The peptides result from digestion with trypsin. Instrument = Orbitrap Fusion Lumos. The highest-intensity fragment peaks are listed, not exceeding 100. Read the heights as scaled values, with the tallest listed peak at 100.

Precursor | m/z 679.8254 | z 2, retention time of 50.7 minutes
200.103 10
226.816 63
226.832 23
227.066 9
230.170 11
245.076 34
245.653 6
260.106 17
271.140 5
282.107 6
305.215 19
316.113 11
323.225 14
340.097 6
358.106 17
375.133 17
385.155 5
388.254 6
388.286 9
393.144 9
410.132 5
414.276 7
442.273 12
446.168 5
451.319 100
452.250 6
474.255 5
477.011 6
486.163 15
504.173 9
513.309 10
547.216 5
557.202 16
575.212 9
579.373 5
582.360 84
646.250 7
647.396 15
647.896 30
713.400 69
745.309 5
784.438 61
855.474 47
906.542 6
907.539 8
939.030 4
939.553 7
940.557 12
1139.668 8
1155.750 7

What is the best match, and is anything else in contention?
{"EDMQAAMMK[+304.2071]": 0.99}

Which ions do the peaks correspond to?
int. QA 200.10
b2-H2O 227.07
b2 245.08
int. MQ 260.11
int. QAA 271.14
cleaved tag 305.22
b3-H2O 358.11
int. DMQ 375.13
int. DMQA 446.17
y1 451.32
b4-H2O 486.16
b4 504.17
a5 547.22
b5-H2O 557.20
b5 575.21
y2 582.36
b6 646.25
y3 713.40
y4 784.44
y5 855.47

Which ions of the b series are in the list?
b2, b4, b5 and b6.

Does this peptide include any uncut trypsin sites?
None present.

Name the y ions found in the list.
y1, y2, y3, y4 and y5.